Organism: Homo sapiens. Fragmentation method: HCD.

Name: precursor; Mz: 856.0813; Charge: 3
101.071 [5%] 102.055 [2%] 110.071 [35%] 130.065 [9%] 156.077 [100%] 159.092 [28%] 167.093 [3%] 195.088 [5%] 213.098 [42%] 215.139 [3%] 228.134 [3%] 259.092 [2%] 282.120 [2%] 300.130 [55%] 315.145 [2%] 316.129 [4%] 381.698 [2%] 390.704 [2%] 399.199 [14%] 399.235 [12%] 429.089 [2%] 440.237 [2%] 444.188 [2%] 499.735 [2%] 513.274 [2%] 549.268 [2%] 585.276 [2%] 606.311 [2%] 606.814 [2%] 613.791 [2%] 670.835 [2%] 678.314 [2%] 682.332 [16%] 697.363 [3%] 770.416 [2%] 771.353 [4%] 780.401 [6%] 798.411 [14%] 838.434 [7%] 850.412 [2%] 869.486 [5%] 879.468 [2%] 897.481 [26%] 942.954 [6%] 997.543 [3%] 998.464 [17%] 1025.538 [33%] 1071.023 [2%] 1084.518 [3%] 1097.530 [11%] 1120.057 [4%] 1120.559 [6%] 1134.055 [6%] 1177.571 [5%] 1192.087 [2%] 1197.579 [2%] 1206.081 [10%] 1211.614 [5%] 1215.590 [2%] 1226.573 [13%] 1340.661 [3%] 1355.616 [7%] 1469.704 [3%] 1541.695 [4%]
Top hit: EIRPNSTVQWEEVC(cam)RPWVSGH
Estimated confidence: almost certain, 99%
Modifications: carbamidomethylation on C14 | Molecular formula: C112H168N34O34S | Theoretical neutral mass: 2565.2183 Da | Error: +1.5 ppm | Bonds covered: 16 of 20 | From protein: Coagulation factor XIII A chain (F13A1, P00488) | Protein positions: 683-703 | Protein's organism: Homo sapiens | Residues the ladder does not order: E1-R3, P4-S6
Explained peaks: 101.071 -> imm. Q, 102.055 -> a1, 110.071 -> imm. H, 156.077 -> y1, 159.092 -> imm. W, 195.088 -> y2-H2O, 213.098 -> y2, 215.139 -> a2, 228.134 -> int(VQ), 259.092 -> int(EE), 282.120 -> y3-H2O, 300.130 -> y3, 315.145 -> int(QW), 316.129 -> int(WE), 390.704 -> b7-H2O++, 399.199 -> y4, 399.235 -> b3, 440.237 -> b8-H2O++, 444.188 -> int(QWE), 499.735 -> y8++, 513.274 -> b9++, 549.268 -> y9++, 585.276 -> y5, 606.311 -> b10++, 606.814 -> b10++ M+1, 613.791 -> y10++, 670.835 -> b11++, 678.314 -> y11++, 682.332 -> y6, 697.363 -> b6, 770.416 -> a7, 771.353 -> y12++, 780.401 -> b7-H2O, 798.411 -> b7, 838.434 -> y7, 850.412 -> precursor-NH3+++, 869.486 -> a8, 879.468 -> b8-H2O, 897.481 -> b8, 942.954 -> b15++, 997.543 -> a9, 998.464 -> y8, 1025.538 -> b9, 1084.518 -> b17++, 1097.530 -> y9, 1134.055 -> b18++, 1177.571 -> b19++, 1197.579 -> b20-NH3++, 1206.081 -> b20++, 1211.614 -> b10, 1226.573 -> y10, 1340.661 -> b11, 1355.616 -> y11, 1469.704 -> b12, 1541.695 -> y12